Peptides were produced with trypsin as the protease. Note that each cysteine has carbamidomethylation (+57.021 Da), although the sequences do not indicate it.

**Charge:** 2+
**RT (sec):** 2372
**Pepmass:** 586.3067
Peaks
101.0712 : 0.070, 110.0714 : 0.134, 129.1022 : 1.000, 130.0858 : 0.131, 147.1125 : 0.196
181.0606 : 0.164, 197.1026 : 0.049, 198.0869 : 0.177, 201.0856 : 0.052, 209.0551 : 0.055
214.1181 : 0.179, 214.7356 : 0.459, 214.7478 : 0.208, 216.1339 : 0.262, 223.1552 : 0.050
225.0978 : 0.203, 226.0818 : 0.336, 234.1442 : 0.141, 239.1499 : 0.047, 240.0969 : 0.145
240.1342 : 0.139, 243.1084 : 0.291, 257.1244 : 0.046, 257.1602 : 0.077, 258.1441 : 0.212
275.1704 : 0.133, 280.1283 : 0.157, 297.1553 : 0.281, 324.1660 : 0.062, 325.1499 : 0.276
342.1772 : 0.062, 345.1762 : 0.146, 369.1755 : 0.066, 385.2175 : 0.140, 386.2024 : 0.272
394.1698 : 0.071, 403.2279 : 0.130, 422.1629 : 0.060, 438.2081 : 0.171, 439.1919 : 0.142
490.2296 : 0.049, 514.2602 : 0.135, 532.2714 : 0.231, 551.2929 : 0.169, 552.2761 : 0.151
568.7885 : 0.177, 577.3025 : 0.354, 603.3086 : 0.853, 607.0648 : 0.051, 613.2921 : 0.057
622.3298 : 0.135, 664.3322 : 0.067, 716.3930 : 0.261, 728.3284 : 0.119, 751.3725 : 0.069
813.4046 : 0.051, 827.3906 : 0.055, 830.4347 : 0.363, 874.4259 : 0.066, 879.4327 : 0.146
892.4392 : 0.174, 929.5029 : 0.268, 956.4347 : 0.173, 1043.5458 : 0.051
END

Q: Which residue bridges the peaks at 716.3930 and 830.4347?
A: Gap: 114.0417 | Match: asparagine (N) | Residue mass: 114.0429

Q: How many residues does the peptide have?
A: 10 amino acid residues.

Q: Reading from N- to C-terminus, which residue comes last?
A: Residue: lysine (K).

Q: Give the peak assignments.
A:
  147.1125 y1 +K
  275.1704 y2 +Q
  403.2279 y3 +Q
  532.2714 y4 +E
  603.3086 y5 +A
  716.3930 y6 +I
  830.4347 y7 +N
  929.5029 y8 +V
  1043.5458 y9 +N
  243.1084 b2 +QN
  342.1772 b3 +V
  129.1022 y1-H2O
  130.0858 y1-NH3
  257.1602 y2-H2O
  258.1441 y2-NH3
  385.2175 y3-H2O
  386.2024 y3-NH3
  514.2602 y4-H2O
  813.4046 y7-NH3
  225.0978 b2-H2O
  226.0818 b2-NH3
  324.1660 b3-H2O
  325.1499 b3-NH3
  438.2081 b4-H2O
  439.1919 b4-NH3
  551.2929 b5-H2O
  552.2761 b5-NH3
  622.3298 b6-H2O
  751.3725 b7-H2O
  879.4327 b8-H2O
  101.0712 a1
  577.3025 p-H2O++
  201.0856 internal AE
  214.1181 internal NV
  257.1244 internal QQ

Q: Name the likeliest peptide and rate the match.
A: QNVNIAEQQK
Reliability: 99%
Competing matches: none in contention

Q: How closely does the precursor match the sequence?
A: Calculation gives m/z 586.3069, hence an error of -0.4 ppm.

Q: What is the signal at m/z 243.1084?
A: Peak m/z 243.1084 -> b2: the first 2 residues (QN), charge 1+.